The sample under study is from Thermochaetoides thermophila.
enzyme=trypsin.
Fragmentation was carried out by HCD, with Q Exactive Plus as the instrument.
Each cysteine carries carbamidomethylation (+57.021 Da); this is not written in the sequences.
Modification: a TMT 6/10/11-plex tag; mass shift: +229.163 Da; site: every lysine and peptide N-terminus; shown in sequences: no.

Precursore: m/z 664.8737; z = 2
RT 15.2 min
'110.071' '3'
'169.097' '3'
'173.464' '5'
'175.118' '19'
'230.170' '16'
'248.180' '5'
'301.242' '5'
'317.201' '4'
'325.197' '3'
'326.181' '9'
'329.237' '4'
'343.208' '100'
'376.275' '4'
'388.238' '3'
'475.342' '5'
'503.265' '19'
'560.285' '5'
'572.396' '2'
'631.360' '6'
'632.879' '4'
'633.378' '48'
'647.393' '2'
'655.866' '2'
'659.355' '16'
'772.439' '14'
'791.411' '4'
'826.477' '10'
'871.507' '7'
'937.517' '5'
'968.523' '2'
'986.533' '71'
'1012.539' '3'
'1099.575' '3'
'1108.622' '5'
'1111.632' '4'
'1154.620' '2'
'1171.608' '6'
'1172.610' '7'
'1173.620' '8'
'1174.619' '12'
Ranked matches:
  SADGVIVDPAR | 0.99
PTMs: only the fixed ones
Elemental formula: C54[13C]4H98N15[15N]O19
Calculated monoisotopic mass: 1327.7299 Da
Precursor mass error: +2.2 ppm
Share of listed intensity explained: 69%
Source protein: Reductase-like protein (CTHT_0051580, G0SDF3)
Organism: Chaetomium thermophilum
Measured neutral mass: 1327.733 Da
Order taken from the database: P9-A10
Fragment matches: 175.118 y1; 343.208 y3; 826.477 y8; 1012.539 y10; 317.201 b1; 388.238 b2; 503.265 b3; 560.285 b4; 659.355 b5; 772.439 b6; 871.507 b7; 986.533 b8; 1154.620 b10; 325.197 y3-H2O; 326.181 y3-NH3; 968.523 b8-H2O; 631.360 a5; 655.866 precursor-H2O++; 169.097 int. PA; 230.170 tag ion